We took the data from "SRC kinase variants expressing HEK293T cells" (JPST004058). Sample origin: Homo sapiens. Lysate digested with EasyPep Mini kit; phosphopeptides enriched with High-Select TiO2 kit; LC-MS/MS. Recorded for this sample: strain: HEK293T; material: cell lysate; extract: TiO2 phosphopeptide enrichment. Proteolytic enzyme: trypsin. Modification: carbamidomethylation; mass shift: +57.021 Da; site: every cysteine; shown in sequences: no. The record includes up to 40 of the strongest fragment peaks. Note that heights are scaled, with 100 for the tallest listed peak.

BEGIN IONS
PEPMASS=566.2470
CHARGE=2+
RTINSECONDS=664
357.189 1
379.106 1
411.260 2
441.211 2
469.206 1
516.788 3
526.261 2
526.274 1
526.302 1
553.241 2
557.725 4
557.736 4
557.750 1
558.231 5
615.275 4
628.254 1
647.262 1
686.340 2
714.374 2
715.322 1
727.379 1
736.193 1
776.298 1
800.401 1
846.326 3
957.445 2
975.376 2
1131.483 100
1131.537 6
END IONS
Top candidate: REAEEVY[Phospho]R
Estimated confidence: 90%
Runners-up: nothing close
Intensity explained: 73%
Backbone bonds with an ion: 4 of 7
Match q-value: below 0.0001
Taxon: Homo sapiens
Neutral mass: 1130.479 Da
Ion assignments: 1131.483 = parent; 557.736 = parent-NH3(2+); 615.275 = b5; 846.326 = y6; 975.376 = y7; 357.189 = b3; 628.254 = y4-H2O; 469.206 = b4-NH3